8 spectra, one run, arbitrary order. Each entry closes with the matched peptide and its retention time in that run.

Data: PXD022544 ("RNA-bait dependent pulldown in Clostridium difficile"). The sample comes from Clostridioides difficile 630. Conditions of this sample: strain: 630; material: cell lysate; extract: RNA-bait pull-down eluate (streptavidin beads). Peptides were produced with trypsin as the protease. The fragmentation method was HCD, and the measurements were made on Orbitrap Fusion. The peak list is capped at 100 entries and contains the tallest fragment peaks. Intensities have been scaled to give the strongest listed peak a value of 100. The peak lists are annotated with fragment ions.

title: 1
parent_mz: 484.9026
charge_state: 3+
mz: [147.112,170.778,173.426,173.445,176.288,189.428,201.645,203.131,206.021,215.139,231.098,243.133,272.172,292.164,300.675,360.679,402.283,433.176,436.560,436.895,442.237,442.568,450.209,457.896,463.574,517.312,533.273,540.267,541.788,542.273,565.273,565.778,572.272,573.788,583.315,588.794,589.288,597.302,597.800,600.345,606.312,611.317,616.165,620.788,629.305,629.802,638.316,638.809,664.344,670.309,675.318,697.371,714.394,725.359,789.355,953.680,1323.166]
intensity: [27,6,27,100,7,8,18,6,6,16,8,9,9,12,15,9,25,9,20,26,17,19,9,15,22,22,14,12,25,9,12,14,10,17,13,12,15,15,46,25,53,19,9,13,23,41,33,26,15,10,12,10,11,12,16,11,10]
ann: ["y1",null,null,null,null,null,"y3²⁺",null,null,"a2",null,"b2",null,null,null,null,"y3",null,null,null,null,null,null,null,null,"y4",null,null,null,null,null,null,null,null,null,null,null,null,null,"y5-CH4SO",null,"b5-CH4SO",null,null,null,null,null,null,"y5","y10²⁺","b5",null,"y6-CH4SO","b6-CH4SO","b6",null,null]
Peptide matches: {"LERM(ox)ENM(ox)DRVK": "firm, 99%"}
RT (min): 13.9

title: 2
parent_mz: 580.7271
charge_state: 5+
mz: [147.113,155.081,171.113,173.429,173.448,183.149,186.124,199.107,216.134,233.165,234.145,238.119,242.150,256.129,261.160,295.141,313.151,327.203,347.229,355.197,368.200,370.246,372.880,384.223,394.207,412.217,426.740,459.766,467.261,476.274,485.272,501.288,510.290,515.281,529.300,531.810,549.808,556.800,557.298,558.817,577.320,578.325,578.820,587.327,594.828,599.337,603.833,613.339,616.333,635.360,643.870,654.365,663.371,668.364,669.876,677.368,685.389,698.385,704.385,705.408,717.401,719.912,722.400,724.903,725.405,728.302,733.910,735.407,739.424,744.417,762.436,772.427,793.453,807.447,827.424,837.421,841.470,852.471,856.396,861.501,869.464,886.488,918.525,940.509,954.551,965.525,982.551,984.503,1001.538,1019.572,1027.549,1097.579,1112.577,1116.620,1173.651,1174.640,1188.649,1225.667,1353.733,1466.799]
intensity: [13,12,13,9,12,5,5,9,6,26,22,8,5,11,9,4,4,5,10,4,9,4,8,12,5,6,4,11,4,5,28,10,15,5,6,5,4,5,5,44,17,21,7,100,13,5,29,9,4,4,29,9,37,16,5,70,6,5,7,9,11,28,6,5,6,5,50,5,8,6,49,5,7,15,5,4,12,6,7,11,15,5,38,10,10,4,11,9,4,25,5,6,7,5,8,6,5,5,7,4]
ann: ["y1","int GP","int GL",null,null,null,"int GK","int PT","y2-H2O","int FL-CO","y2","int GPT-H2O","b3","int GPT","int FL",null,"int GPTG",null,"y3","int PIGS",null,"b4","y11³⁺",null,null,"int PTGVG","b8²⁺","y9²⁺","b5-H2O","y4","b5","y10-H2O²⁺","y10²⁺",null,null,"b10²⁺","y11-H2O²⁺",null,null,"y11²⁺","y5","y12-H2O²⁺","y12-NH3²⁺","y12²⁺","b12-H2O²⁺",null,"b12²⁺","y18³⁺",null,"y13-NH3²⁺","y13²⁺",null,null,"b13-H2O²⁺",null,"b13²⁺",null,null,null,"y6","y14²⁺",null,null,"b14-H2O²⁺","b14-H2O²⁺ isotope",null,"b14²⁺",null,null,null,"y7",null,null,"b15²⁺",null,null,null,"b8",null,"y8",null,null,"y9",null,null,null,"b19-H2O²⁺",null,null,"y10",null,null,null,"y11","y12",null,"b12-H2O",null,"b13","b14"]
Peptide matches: {"AGLKDPNRPIGSFLFLGPTGVGKTELSK": "firm, 99%"}
RT (min): 30.8

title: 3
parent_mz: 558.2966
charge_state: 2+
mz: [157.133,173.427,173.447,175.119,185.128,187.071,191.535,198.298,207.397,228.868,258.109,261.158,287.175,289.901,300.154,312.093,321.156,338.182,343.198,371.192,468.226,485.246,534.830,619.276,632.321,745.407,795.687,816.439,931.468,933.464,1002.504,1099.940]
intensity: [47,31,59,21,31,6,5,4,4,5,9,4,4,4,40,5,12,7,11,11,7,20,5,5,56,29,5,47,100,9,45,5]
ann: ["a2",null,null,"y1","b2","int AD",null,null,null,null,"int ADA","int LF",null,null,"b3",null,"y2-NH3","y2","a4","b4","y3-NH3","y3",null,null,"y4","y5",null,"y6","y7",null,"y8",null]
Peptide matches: {"LADALFFYR": "firm, 99%"}
RT (min): 34.2

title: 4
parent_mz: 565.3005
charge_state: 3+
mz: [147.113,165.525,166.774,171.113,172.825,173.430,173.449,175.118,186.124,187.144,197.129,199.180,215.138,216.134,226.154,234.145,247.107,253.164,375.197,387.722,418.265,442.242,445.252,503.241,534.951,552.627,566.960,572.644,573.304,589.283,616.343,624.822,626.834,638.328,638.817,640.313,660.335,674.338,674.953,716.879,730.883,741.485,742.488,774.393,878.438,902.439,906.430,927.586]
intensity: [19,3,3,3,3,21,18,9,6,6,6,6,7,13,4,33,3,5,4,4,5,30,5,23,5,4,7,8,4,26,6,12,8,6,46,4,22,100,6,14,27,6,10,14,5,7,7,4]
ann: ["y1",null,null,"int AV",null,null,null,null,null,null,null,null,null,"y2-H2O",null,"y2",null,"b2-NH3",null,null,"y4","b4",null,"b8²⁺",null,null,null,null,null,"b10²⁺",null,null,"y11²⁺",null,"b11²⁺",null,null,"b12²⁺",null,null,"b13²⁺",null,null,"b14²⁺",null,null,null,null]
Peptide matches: {"LRGDERYDTAVAISK": "firm, 99%"}
RT (min): 21.3

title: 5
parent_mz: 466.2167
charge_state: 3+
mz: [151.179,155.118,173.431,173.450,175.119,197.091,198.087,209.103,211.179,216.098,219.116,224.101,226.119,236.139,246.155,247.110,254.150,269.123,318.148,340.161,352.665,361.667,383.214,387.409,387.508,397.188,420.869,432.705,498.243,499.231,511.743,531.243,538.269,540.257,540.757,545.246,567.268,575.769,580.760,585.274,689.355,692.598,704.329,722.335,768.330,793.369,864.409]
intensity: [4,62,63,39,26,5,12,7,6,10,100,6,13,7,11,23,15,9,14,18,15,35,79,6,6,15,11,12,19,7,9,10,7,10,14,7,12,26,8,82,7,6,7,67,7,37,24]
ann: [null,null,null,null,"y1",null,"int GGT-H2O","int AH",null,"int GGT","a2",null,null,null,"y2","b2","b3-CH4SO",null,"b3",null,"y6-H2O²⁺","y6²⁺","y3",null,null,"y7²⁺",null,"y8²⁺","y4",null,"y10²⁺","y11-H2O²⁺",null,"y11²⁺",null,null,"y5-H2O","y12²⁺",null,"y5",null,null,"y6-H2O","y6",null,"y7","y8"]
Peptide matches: {"M(ox)VAGGTAAHSDHAR": "firm, 99%"}
RT (min): 12.9

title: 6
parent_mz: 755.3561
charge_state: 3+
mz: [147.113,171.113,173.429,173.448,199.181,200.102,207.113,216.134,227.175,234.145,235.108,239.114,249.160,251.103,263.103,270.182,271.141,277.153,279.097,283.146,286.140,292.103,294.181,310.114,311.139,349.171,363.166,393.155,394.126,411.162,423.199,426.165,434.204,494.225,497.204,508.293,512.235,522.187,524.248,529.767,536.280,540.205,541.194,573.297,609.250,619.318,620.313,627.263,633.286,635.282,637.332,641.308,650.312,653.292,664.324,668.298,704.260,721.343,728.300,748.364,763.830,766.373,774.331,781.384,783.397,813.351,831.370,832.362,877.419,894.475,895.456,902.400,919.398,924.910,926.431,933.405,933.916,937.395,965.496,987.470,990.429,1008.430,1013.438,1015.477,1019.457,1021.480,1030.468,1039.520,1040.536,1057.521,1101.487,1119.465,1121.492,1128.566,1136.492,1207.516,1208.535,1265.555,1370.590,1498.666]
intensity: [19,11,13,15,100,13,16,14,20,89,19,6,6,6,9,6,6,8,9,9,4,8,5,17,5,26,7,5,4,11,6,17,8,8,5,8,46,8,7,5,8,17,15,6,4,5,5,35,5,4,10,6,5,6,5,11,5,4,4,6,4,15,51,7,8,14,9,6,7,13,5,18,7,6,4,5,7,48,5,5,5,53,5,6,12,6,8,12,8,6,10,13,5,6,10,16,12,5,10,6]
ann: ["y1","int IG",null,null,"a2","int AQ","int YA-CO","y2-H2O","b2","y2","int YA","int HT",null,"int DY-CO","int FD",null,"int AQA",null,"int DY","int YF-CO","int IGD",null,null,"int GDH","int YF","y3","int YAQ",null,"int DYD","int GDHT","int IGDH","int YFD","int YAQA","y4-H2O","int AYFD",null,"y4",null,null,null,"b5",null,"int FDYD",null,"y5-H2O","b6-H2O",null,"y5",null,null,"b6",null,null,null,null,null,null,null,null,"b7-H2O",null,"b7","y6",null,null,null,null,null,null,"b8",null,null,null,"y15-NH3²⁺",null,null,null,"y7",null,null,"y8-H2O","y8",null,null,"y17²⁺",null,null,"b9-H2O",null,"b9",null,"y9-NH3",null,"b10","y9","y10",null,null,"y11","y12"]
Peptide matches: {"IIGDHTEKYAQAYFDYDSK": "firm, 99%"}
RT (min): 26.2

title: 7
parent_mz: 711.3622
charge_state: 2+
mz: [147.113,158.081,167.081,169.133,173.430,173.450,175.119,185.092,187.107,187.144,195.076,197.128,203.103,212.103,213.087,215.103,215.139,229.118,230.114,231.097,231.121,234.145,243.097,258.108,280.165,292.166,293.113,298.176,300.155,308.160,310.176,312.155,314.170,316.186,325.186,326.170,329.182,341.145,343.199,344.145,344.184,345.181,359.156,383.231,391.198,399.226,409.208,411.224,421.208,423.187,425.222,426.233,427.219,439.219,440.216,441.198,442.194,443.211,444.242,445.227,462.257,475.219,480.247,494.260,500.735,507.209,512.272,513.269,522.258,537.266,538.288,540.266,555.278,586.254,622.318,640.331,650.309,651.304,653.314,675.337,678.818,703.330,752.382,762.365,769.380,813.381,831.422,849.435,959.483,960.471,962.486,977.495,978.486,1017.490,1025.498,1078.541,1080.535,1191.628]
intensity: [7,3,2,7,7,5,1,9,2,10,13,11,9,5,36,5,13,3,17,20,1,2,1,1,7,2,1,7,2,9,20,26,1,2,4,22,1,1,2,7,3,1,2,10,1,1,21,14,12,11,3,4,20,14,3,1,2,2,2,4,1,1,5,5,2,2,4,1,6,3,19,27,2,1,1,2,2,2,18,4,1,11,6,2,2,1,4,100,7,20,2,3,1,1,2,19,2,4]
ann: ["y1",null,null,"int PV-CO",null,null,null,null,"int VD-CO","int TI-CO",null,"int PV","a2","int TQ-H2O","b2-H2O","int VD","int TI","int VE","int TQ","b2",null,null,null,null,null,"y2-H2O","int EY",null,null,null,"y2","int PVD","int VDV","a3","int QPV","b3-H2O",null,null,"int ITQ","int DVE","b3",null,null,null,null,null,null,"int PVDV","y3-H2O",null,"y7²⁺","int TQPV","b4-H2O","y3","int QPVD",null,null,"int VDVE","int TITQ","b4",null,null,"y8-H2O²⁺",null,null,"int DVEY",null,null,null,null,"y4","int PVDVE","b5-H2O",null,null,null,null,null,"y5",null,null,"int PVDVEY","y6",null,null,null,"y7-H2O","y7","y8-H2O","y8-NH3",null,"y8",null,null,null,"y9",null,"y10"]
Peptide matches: {"ETITQPVDVEYK": "firm, 99%"}
RT (min): 25.2

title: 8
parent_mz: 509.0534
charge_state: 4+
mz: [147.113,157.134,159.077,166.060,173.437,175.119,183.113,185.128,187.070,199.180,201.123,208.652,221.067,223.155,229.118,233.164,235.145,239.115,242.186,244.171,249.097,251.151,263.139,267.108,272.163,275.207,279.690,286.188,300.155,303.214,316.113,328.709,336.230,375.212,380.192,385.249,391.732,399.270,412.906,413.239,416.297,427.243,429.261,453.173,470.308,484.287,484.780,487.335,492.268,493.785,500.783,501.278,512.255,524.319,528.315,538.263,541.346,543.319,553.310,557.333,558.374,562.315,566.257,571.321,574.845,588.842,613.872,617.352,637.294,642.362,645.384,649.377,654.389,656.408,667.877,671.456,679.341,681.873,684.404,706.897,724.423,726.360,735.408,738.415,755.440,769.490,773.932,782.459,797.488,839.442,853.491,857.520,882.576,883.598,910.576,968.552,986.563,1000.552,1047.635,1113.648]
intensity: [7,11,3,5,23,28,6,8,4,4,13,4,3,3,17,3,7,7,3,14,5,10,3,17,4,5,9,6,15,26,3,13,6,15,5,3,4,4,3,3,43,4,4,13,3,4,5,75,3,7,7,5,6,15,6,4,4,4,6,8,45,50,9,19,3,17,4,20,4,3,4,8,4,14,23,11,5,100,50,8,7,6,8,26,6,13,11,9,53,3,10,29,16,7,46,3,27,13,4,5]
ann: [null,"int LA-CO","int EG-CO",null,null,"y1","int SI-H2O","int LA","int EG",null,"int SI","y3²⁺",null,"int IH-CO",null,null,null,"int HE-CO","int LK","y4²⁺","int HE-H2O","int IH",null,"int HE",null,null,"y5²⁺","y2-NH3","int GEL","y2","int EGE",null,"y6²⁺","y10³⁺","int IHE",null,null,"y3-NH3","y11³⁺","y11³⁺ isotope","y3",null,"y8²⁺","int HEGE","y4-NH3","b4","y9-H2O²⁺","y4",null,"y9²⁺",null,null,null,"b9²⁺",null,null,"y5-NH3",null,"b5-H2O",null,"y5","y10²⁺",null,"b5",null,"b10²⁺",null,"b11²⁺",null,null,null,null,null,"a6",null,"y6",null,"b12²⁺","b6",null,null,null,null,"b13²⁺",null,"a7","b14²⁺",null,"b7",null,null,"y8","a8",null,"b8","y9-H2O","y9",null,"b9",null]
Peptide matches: {"LVRDSIIIHEGELAALKR": "firm, 99%"}
RT (min): 27.0